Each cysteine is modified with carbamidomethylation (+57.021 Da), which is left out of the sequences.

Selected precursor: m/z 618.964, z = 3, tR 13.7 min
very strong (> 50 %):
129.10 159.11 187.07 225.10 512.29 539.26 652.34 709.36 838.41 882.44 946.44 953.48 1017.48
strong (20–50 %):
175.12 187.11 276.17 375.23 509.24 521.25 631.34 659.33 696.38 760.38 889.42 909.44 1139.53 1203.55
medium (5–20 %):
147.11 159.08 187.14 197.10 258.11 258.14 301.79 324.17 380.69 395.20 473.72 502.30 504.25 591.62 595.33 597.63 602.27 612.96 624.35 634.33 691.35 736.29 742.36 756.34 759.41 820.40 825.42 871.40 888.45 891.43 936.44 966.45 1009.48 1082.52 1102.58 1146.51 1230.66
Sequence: HSVASGLGEAGETM[Oxidation]HVTR - 0.99
Elemental formula: C75H123N25O28S | Theoretical neutral mass: 1853.8690 Da | Bonds covered: 15 of 17 | Source protein: non-specific serine/threonine protein kinase (SMACR_03134, A0A8S9A0L4) | Position in protein: 635-652 | Measured neutral mass: 1853.870 Da | Order taken from the database: H1-S2, S5-G6
Peak annotations:
- 159.08: int AS
- 159.11: int SV-CO
- 175.12: y1
- 187.07: int GE
- 187.11: int SV
- 197.10: a2
- 225.10: b2
- 258.11: int GEA
- 258.14: int SVA
- 276.17: y2
- 324.17: b3
- 375.23: y3
- 380.69: y6²⁺
- 395.20: b4
- 473.72: y8²⁺
- 509.24: y9²⁺
- 512.29: y4
- 521.25: b6-H2O
- 539.26: b6
- 595.33: y5-CH4SO
- 597.63: p-CH4SO³⁺
- 602.27: y11²⁺
- 612.96: p-H2O³⁺
- 624.35: a7
- 634.33: b7-H2O
- 652.34: b7
- 659.33: y5
- 691.35: b8-H2O
- 709.36: b8
- 742.36: y6-H2O
- 760.38: y6
- 820.40: b9-H2O
- 825.42: y7-CH4SO
- 838.41: b9
- 871.40: y7-H2O
- 882.44: y8-CH4SO
- 889.42: y7
- 891.43: b10-H2O
- 909.44: b10
- 946.44: y8
- 953.48: y9-CH4SO
- 966.45: b11
- 1017.48: y9
- 1082.52: y10-CH4SO
- 1146.51: y10
- 1203.55: y11

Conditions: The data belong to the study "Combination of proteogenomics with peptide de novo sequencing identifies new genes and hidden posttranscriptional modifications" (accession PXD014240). Material from Sordaria macrospora was analysed. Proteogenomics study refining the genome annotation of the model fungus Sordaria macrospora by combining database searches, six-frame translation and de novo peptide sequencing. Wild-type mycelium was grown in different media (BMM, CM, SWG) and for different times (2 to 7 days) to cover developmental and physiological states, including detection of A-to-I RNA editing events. Conditions of this sample: strain: R19027 (wild type); genotype: wild type; genome: PRJNA391581; material: mycelium; time: 7 days; medium: BMM liquid medium; method: trypsin digestion, pH 8. Cleavage enzyme: trypsin.